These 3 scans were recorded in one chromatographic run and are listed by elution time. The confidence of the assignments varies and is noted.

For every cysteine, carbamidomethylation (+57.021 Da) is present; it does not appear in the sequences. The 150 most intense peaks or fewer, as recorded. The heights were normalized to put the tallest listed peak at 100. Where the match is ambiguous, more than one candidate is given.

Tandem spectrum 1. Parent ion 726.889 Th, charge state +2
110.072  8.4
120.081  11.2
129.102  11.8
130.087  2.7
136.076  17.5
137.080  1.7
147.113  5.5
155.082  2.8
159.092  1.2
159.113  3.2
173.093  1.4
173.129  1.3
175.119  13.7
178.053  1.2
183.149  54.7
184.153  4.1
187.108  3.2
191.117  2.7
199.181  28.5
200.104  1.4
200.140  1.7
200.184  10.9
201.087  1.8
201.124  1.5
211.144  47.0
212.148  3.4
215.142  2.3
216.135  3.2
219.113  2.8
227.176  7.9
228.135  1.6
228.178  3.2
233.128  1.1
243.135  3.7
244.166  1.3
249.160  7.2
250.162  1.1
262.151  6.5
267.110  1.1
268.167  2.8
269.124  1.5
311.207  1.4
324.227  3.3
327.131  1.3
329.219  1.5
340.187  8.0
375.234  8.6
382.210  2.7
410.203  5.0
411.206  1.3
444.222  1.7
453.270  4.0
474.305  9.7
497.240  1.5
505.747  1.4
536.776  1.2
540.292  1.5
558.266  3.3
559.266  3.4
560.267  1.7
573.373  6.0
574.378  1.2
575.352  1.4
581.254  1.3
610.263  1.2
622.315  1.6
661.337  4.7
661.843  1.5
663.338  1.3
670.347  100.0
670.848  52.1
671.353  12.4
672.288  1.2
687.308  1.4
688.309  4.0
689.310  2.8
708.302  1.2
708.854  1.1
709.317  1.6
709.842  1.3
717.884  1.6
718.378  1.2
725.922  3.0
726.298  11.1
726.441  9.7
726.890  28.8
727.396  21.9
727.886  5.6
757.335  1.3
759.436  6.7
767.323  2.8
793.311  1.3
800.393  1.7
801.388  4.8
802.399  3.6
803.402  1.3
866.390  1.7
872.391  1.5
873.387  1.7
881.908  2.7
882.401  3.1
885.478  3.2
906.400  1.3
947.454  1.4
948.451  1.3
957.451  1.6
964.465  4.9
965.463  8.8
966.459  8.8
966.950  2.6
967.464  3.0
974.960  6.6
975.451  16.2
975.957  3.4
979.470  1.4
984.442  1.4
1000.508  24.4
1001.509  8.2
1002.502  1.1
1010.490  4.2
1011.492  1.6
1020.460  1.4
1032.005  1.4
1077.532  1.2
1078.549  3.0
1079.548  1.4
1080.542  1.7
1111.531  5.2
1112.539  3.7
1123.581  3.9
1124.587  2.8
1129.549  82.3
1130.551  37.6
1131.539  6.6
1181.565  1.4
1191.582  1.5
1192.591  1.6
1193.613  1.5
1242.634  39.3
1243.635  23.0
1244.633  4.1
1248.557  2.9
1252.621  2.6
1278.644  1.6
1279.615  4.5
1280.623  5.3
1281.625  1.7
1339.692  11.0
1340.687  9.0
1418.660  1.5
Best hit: IPIED(-h2o)GSGEVVLSR, probability 60% / IPIEDGS(-h2o)GEVVLSR, probability 30%
Same sequence; the site is what is uncertain.
Fragment annotation (first sequence):
173.129	int. LS-CO
175.119	y1
183.149	a2
184.153	a2 13C
201.124	int. LS
211.144	b2
212.148	b2 13C
243.135	int. IE
262.151	y2
324.227	b3
340.187	int. PIE
375.234	y3
453.270	b4
474.305	y4
573.373	y5
574.378	y5 13C
581.254	int. PIED(-h2o)GS
661.337	y13-H2O^2
661.843	y13-H2O^2 13C
670.347	y13^2
670.848	y13^2 13C
671.353	y13^2 13C2
717.884	precursor-H2O^2
726.890	precursor^2
727.396	precursor^2 13C
759.436	y7
885.478	y9-H2O
979.470	b10
1000.508	y10
1001.509	y10 13C
1078.549	b11
1079.548	b11 13C
1080.542	b11 13C2
1111.531	y11-H2O
1112.539	y11-H2O 13C
1129.549	y11
1130.551	y11 13C
1242.634	y12
1243.635	y12 13C
1244.633	y12 13C2
1339.692	y13
1340.687	y13 13C

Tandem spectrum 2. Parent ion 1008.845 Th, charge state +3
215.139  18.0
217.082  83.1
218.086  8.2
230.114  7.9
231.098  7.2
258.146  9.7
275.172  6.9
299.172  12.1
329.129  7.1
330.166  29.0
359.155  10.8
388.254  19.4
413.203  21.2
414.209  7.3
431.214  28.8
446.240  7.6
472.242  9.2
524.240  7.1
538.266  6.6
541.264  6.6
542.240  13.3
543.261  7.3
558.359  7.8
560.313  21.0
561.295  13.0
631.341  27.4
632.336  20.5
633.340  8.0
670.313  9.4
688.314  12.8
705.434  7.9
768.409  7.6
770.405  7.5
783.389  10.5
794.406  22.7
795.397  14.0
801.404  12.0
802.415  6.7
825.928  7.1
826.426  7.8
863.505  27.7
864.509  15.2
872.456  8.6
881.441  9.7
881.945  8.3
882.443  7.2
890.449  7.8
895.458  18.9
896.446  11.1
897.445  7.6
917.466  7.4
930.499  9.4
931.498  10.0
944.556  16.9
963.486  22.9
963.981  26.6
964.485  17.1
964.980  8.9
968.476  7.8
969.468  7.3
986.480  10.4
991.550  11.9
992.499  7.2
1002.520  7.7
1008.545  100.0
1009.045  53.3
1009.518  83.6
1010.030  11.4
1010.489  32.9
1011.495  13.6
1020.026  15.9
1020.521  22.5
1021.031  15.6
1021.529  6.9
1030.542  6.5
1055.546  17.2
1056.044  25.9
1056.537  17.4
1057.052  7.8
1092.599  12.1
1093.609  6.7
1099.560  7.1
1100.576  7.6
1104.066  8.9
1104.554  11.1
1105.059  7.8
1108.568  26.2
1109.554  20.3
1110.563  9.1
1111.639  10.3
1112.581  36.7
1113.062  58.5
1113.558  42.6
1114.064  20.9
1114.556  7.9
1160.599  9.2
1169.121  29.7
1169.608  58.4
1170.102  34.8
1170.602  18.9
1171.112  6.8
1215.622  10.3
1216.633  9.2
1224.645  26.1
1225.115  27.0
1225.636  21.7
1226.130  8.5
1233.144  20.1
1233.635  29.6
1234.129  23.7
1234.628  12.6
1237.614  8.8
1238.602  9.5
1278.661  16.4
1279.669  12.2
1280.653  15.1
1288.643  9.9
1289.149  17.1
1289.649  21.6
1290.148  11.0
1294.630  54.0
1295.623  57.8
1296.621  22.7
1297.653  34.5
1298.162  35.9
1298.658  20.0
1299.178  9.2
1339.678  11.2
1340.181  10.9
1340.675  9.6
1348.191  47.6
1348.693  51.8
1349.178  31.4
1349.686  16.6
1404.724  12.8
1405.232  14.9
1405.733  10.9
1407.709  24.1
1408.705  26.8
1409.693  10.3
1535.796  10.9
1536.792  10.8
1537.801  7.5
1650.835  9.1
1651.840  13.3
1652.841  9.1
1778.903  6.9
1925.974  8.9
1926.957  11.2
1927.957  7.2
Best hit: SELTQ(deam)QLNALFQDKLGEVNTYAGDLQK, probability 70% / SELTQQ(deam)LNALFQDKLGEVNTYAGDLQK, probability 30%
Same sequence; the site is what is uncertain.
Fragment annotation (first sequence):
215.139	int. LT
217.082	b2
218.086	b2 13C
231.098	int. TQ(deam)
258.146	y2-NH3
275.172	y2
299.172	int. LNA
330.166	b3
359.155	int. TQ(deam)Q
388.254	y3
413.203	b4-H2O
414.209	b4-H2O 13C
431.214	b4
446.240	int. NALF
472.242	int. LTQ(deam)Q
542.240	b5-H2O
560.313	y5
631.341	y6
670.313	b6-H2O
688.314	b6
768.409	y14^2
783.389	b7-H2O
794.406	y7
801.404	b7
825.928	y15^2
826.426	y15^2 13C
881.441	y16-NH3^2
881.945	y16-NH3^2 13C
882.443	y16-NH3^2 13C2
895.458	y8
963.486	y17^2
963.981	y17^2 13C
964.485	y17^2 13C2
964.980	y17^2 13C3
968.476	b9-H2O
986.480	b9
1020.026	y18^2
1020.521	y18^2 13C
1055.546	y19^2
1056.044	y19^2 13C
1099.560	b10
1104.066	y20-NH3^2
1108.568	y10
1112.581	y20^2
1160.599	y21-NH3^2
1169.121	y21^2
1224.645	y22-NH3^2
1233.144	y22^2
1233.635	y22^2 13C
1234.129	y22^2 13C2
1234.628	y22^2 13C3
1237.614	y11
1288.643	y23-H2O^2
1289.149	y23-NH3^2
1289.649	y23-NH3^2 13C
1290.148	y23-NH3^2 13C2
1294.630	y12
1295.623	y12 13C
1296.621	y12 13C2
1297.653	y23^2
1298.162	y23^2 13C
1298.658	y23^2 13C2
1339.678	y24-NH3^2
1340.181	y24-NH3^2 13C
1340.675	y24-NH3^2 13C2
1348.191	y24^2
1348.693	y24^2 13C
1404.724	y25^2
1405.232	y25^2 13C
1405.733	y25^2 13C2
1407.709	y13
1408.705	y13 13C
1535.796	y14
1536.792	y14 13C
1537.801	y14 13C2
1650.835	y15
1651.840	y15 13C
1652.841	y15 13C2
1778.903	y16
1925.974	y17

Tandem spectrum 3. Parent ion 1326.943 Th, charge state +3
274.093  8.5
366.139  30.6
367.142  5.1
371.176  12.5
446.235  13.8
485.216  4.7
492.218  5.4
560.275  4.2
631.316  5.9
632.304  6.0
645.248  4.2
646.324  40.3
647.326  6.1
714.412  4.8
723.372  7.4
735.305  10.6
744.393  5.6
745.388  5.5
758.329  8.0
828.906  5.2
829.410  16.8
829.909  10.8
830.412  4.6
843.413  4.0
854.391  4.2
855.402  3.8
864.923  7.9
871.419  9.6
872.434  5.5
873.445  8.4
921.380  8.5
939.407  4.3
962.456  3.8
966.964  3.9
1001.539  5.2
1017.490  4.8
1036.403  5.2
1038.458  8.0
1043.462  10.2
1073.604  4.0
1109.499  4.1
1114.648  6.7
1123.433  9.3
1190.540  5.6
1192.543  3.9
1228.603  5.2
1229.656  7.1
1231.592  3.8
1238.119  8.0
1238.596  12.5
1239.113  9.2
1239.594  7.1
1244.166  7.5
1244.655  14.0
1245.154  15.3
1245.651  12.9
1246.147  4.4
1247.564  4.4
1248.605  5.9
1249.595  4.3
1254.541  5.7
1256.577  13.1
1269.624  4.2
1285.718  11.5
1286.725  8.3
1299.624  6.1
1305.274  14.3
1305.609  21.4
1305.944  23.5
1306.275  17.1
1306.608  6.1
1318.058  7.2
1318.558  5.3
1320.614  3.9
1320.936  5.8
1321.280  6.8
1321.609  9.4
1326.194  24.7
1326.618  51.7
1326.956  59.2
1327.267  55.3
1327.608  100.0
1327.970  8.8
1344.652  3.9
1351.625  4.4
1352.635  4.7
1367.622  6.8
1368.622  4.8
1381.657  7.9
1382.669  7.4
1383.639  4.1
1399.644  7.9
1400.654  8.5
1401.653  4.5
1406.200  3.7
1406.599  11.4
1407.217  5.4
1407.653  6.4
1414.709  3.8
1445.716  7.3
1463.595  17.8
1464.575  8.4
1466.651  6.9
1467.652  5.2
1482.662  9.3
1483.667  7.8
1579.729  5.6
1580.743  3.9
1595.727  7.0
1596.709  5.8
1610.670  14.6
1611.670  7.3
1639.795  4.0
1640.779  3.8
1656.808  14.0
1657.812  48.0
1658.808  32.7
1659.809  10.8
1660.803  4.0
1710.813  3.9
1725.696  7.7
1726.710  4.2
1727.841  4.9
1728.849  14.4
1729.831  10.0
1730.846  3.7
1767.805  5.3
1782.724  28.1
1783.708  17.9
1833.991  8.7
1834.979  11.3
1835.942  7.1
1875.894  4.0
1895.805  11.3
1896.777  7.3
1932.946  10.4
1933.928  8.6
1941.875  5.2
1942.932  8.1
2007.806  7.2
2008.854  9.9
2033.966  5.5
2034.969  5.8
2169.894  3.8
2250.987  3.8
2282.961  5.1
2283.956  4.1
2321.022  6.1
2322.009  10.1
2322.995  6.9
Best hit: YRGDQDATM(ox)SILDISMMTGFAPDTDDLKQ(deam)LANGVDR via the M+1 peak, probability 85%
Fragment annotation:
446.235	y4
492.218	b4
560.275	y5
631.316	y6
723.372	y13^2
735.305	b6
744.393	y7
829.410	y15^2
829.909	y15^2 13C
830.412	y15^2 13C2
864.923	y16^2
873.445	y8
966.964	y18^2
1001.539	y9
1017.490	y19^2
1036.403	b9-H2O
1043.462	b19-NH3^2
1123.433	b10-H2O
1190.540	b11-CH4SO
1229.656	y11
1248.605	y23^2
1254.541	b11
1305.274	precursor-CH4SO^3
1305.609	precursor-CH4SO^3 13C
1305.944	precursor-CH4SO^3 13C2
1306.275	precursor-CH4SO^3 13C3
1320.614	precursor-H2O^3
1326.618	precursor^3
1326.956	precursor^3 13C
1344.652	y12
1367.622	b12
1368.622	b12 13C
1445.716	y13
1482.662	b13
1483.667	b13 13C
1595.727	b14
1639.795	y15-H2O
1640.779	y15-NH3
1657.812	y15
1658.808	y15 13C
1659.809	y15 13C2
1660.803	y15 13C3
1710.813	y16-H2O
1728.849	y16
1875.894	y17
1932.946	y18
2033.966	y19
2034.969	y19 13C
2321.022	b21
2322.009	b21 13C
2322.995	b21 13C2

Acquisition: Taxon: Homo sapiens. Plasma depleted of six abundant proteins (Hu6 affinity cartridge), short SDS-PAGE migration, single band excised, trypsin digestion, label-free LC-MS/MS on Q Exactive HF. Sample conditions: material: depleted plasma; treatment: adalimumab; clinical group: axial spondyloarthritis, non-responder. Digestion enzyme: trypsin. Instrument for these spectra: Q Exactive HF.